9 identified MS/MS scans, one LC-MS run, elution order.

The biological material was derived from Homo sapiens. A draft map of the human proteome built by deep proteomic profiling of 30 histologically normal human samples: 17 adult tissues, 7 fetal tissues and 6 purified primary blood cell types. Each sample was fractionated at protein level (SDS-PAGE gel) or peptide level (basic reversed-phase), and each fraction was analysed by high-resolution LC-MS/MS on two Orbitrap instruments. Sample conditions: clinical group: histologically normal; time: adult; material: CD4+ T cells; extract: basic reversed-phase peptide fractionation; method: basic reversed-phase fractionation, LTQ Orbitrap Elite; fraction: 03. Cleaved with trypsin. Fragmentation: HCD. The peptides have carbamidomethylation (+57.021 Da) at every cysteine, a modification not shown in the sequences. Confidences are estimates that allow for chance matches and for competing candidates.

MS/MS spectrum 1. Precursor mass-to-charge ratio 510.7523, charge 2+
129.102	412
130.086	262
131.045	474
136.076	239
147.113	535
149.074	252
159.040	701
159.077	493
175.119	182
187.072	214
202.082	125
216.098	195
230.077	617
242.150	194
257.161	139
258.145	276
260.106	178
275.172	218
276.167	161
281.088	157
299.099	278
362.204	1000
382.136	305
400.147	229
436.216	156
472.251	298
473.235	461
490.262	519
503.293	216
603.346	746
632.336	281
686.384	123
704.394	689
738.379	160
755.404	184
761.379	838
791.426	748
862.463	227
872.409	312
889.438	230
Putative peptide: (+43.01)-DASTLQSQK - 99%
Bonds covered: 8 of 8
Taxon: Homo sapiens
Ion assignments: 129.10 -> y1-18 | 130.09 -> y1-17 | 131.05 -> a1 | 147.11 -> y1 | 159.04 -> b1 | 159.08 -> internal-AS | 202.08 -> a2 | 216.10 -> internal-QS | 230.08 -> b2 | 242.15 -> internal-LQ | 257.16 -> y2-18 | 258.15 -> y2-17 | 275.17 -> y2 | 299.10 -> b3-18 | 362.20 -> y3 | 400.15 -> b4-18 | 472.25 -> y4-18 | 473.24 -> y4-17 | 490.26 -> y4 | 603.35 -> y5 | 686.38 -> y6-18 | 704.39 -> y6 | 791.43 -> y7 | 862.46 -> y8

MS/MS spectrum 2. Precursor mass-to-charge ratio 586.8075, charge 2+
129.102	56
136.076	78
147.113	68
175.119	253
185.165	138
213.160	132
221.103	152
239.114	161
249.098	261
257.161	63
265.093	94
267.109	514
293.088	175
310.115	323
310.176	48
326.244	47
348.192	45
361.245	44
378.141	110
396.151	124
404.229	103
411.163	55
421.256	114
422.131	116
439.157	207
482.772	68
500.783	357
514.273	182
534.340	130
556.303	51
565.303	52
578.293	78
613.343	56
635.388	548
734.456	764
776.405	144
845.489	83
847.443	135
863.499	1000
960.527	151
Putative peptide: (+43.01)-EHEVTIFVR - 99%
Bonds covered: 7 of 8
Taxon: Homo sapiens
Ion assignments: 175.12 -> y1 | 239.11 -> internal-HE-28 | 249.10 -> internal-HE-18 | 257.16 -> y2-17 | 267.11 -> internal-HE | 310.12 -> b2 | 404.23 -> y3-17 | 411.16 -> a3 | 421.26 -> y3 | 439.16 -> b3 | 500.78 -> y8^2+ | 534.34 -> y4 | 578.29 -> precursor-17^2+ | 635.39 -> y5 | 734.46 -> y6 | 845.49 -> y7-18 | 863.50 -> y7

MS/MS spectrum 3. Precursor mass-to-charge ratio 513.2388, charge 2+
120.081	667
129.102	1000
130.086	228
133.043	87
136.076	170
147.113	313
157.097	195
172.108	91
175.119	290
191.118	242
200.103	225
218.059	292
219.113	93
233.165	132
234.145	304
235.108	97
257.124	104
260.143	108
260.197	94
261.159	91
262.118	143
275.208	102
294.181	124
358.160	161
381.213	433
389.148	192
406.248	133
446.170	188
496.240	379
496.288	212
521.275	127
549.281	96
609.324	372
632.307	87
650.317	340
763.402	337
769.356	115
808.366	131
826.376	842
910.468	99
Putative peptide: (+43.01)-GVGCLDFSK - 99%
Bonds covered: 7 of 8
Taxon: Homo sapiens
Ion assignments: 120.08 -> immonium F | 129.10 -> y1-18 | 130.09 -> y1-17 | 133.04 -> immonium C(cam) | 147.11 -> y1 | 157.10 -> internal-VG | 172.11 -> a2 | 200.10 -> b2 | 218.06 -> internal-GC | 234.15 -> y2 | 235.11 -> internal-FS | 257.12 -> b3 | 381.21 -> y3 | 389.15 -> internal-CLD | 446.17 -> internal-GCLD | 496.24 -> y4 | 609.32 -> y5 | 769.36 -> y6 | 808.37 -> y7-18 | 826.38 -> y7

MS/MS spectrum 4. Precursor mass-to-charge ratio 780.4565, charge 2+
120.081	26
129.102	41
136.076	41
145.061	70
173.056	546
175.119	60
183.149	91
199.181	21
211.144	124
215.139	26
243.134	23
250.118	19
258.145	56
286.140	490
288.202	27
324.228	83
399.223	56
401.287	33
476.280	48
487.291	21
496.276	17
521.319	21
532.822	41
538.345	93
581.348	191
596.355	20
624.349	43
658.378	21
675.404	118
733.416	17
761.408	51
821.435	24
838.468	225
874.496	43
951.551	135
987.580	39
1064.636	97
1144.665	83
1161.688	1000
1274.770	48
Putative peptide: (+43.01)-ELLPLIYHHLLR - 99%
Bonds covered: 11 of 11
Taxon: Homo sapiens
Ion assignments: 136.08 -> immonium Y | 145.06 -> a1 | 173.06 -> b1 | 175.12 -> y1 | 183.15 -> internal-LP-28 | 211.14 -> internal-LP | 258.15 -> a2 | 286.14 -> b2 | 288.20 -> y2 | 324.23 -> internal-LLP | 399.22 -> b3 | 401.29 -> y3 | 476.28 -> y7^2+ | 487.29 -> internal-PLIY | 496.28 -> b4 | 521.32 -> y4-17 | 532.82 -> y8^2+ | 538.35 -> y4 | 581.35 -> y9^2+ | 624.35 -> internal-PLIYH | 658.38 -> y5-17 | 675.40 -> y5 | 761.41 -> internal-PLIYHH | 821.44 -> y6-17 | 838.47 -> y6 | 951.55 -> y7 | 1064.64 -> y8 | 1144.67 -> y9-17 | 1161.69 -> y9 | 1274.77 -> y10

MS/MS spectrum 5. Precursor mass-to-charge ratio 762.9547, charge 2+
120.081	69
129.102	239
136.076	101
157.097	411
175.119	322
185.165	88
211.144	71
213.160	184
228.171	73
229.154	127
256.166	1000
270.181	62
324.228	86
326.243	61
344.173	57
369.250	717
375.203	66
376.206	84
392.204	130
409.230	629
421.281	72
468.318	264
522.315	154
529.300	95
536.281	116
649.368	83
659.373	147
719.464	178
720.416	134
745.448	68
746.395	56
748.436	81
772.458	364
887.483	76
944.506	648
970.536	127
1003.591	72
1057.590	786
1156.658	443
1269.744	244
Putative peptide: (+43.01)-LVLVLGDLHIPHR - 99%
Bonds covered: 11 of 12
Taxon: Homo sapiens
Ion assignments: 129.10 -> a1 | 157.10 -> b1 | 175.12 -> y1 | 185.17 -> internal-VL-28 | 211.14 -> internal-IP | 213.16 -> internal-VL | 228.17 -> a2 | 256.17 -> b2 | 270.18 -> internal-VLG | 326.24 -> internal-LVL | 369.25 -> b3 | 392.20 -> y3-17 | 409.23 -> y3 | 468.32 -> b4 | 522.32 -> y4 | 529.30 -> y9^2+ | 659.37 -> y5 | 772.46 -> y6 | 887.48 -> y7 | 944.51 -> y8 | 1003.59 -> b9 | 1057.59 -> y9 | 1156.66 -> y10 | 1269.74 -> y11

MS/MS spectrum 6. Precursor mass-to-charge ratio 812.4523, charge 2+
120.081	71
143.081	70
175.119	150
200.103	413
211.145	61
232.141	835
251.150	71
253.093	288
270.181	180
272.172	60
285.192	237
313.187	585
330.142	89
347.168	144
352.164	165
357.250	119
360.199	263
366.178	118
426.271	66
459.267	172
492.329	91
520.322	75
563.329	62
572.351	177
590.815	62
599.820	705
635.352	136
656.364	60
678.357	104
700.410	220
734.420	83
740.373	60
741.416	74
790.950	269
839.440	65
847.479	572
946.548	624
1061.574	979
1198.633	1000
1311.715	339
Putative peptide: (+43.01)-VGLIHDVFQLVGAGR - 99%
Bonds covered: 13 of 14
Taxon: Homo sapiens
Ion assignments: 120.08 -> immonium F | 143.08 -> b1 | 175.12 -> y1 | 200.10 -> b2 | 232.14 -> y2 | 251.15 -> internal-IH | 253.09 -> internal-HD | 270.18 -> internal-LVG | 285.19 -> a3 | 313.19 -> b3 | 352.16 -> internal-HDV | 360.20 -> y4 | 366.18 -> internal-IHD | 426.27 -> b4 | 459.27 -> y5 | 563.33 -> b5 | 572.35 -> y6 | 590.82 -> y11-18^2+ | 599.82 -> y11^2+ | 656.36 -> y12^2+ | 678.36 -> b6 | 700.41 -> y7 | 741.42 -> y14^2+ | 847.48 -> y8 | 946.55 -> y9 | 1061.57 -> y10 | 1198.63 -> y11 | 1311.72 -> y12

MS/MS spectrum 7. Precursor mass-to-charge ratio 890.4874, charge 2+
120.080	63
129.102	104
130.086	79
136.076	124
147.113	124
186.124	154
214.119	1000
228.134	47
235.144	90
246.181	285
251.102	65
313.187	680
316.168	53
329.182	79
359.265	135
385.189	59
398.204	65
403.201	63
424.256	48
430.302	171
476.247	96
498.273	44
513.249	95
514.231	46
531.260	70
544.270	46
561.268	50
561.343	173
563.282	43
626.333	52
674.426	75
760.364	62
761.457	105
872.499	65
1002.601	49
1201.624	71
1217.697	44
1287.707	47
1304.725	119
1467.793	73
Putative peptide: (+43.01)-AVVYSNTIQSIMAIVK - 99%
Bonds covered: 12 of 15
Taxon: Homo sapiens
Ion assignments: 129.10 -> y1-18 | 130.09 -> y1-17 | 136.08 -> immonium Y | 147.11 -> y1 | 186.12 -> a2 | 214.12 -> b2 | 246.18 -> y2 | 251.10 -> internal-YS | 313.19 -> b3 | 316.17 -> internal-IMA | 329.18 -> internal-NTI | 359.27 -> y3 | 403.20 -> internal-SIMA | 430.30 -> y4 | 476.25 -> b4 | 561.34 -> y5 | 563.28 -> b5 | 674.43 -> y6 | 760.36 -> b7-18 | 761.46 -> y7 | 1002.60 -> y9 | 1201.62 -> b11-18 | 1217.70 -> y11 | 1287.71 -> y12-17 | 1304.73 -> y12 | 1467.79 -> y13

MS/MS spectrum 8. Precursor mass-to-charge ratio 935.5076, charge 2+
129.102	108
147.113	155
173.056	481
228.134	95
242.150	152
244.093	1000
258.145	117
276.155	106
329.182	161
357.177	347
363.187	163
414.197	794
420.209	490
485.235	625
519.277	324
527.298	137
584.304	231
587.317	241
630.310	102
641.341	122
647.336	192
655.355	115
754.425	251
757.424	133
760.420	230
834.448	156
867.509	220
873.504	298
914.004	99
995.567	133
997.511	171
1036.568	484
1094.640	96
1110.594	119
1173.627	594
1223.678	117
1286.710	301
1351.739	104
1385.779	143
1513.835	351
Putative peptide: (+43.01)-EAIGAVIHYLLQVGSEK - 99%
Bonds covered: 16 of 16
Taxon: Homo sapiens
Ion assignments: 129.10 -> y1-18 | 147.11 -> y1 | 173.06 -> b1 | 228.13 -> internal-QV | 242.15 -> internal-LQ | 244.09 -> b2 | 258.15 -> y2-18 | 276.16 -> y2 | 329.18 -> a3 | 357.18 -> b3 | 363.19 -> y3 | 414.20 -> b4 | 420.21 -> y4 | 485.24 -> b5 | 519.28 -> y5 | 527.30 -> internal-IHYL | 584.30 -> b6 | 587.32 -> y10^2+ | 630.31 -> y6-17 | 647.34 -> y6 | 757.42 -> y14^2+ | 760.42 -> y7 | 834.45 -> b8 | 873.50 -> y8 | 997.51 -> b9 | 1036.57 -> y9 | 1110.59 -> b10 | 1173.63 -> y10 | 1223.68 -> b11 | 1286.71 -> y11 | 1351.74 -> b12 | 1385.78 -> y12 | 1513.84 -> y14

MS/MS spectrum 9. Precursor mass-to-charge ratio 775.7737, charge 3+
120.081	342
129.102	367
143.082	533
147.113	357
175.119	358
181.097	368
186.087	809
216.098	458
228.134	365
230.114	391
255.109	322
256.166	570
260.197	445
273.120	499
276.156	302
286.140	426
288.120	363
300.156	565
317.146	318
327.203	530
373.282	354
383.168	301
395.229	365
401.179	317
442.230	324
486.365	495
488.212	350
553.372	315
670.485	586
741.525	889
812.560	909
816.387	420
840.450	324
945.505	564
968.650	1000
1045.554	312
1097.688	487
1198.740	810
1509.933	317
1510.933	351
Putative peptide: (+43.01)-AASQSTQVPTITEGVAAALLLLK - 99%
Bonds covered: 15 of 22
Taxon: Homo sapiens
Ion assignments: 129.10 -> y1-18 | 143.08 -> internal-AA | 147.11 -> y1 | 186.09 -> b2 | 216.10 -> internal-SQ | 228.13 -> internal-QV | 230.11 -> internal-TQ | 255.11 -> b3-18 | 256.17 -> internal-AAL | 260.20 -> y2 | 273.12 -> b3 | 286.14 -> internal-EGV | 288.12 -> internal-TEG | 317.15 -> internal-QST | 327.20 -> internal-AAAL | 373.28 -> y3 | 383.17 -> b4-18 | 401.18 -> b4 | 486.37 -> y4 | 488.21 -> b5 | 670.49 -> y6 | 741.53 -> y7 | 812.56 -> y8 | 816.39 -> b8 | 968.65 -> y10 | 1097.69 -> y11 | 1198.74 -> y12 | 1509.93 -> y15 | 1510.93 -> y15 isotope